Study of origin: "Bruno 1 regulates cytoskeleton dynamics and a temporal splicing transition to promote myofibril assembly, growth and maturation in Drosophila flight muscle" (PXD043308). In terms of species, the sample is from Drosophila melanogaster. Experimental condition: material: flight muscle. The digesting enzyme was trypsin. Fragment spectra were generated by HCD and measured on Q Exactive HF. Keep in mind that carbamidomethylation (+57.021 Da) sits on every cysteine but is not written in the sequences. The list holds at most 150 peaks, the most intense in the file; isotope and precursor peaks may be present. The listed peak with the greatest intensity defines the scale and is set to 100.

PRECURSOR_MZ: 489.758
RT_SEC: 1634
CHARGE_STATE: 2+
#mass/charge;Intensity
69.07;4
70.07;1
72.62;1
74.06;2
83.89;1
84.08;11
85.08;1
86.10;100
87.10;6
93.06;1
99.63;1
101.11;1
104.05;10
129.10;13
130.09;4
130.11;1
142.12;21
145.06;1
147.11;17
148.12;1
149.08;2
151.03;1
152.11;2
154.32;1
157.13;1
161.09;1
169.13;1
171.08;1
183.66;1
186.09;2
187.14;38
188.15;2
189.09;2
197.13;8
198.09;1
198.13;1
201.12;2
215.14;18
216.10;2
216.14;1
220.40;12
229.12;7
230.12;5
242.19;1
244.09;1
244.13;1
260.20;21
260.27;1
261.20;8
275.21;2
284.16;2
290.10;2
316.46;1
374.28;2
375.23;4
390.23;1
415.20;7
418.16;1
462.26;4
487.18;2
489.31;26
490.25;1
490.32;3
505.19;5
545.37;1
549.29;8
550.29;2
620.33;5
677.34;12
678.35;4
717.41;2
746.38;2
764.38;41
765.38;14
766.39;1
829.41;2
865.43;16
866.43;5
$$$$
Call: ITSGASSDLK
P(correct): 99%
Modifications: none | Calculated mass: 977.5029 Da | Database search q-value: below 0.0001 | Taxon: Drosophila melanogaster | Order taken from the database: none
Fragment annotation: 74.06 -> Imm-T, 84.08 -> Imm-K-NH3, 85.08 -> Imm-K-NH3 iso1, 86.10 -> Imm-L/I, 87.10 -> Imm-L/I iso1, 101.11 -> Imm-K, 129.10 -> y_1-H2O, 130.09 -> y_1-NH3, 130.11 -> y_1-H2O iso1, 145.06 -> internal-SG, 147.11 -> y_1, 148.12 -> y_1 iso1, 161.09 -> internal-TS-CO, 171.08 -> internal-TS-H2O, 187.14 -> a_2, 188.15 -> a_2 iso1, 189.09 -> internal-TS, 197.13 -> b_2-H2O, 198.09 -> internal-SGA-H2O, 198.13 -> b_2-H2O iso1, 201.12 -> internal-DL-CO, 215.14 -> b_2, 216.10 -> internal-SGA, 216.14 -> b_2 iso1, 229.12 -> internal-DL, 242.19 -> y_2-H2O, 260.20 -> y_2, 261.20 -> y_2 iso1, 284.16 -> b_3-H2O, 290.10 -> internal-SSD, 375.23 -> y_3, 462.26 -> y_4, 549.29 -> y_5, 550.29 -> y_5 iso1, 620.33 -> y_6, 677.34 -> y_7, 678.35 -> y_7 iso1, 746.38 -> y_8-H2O, 764.38 -> y_8, 765.38 -> y_8 iso1, 766.39 -> y_8 iso2, 865.43 -> y_9, 866.43 -> y_9 iso1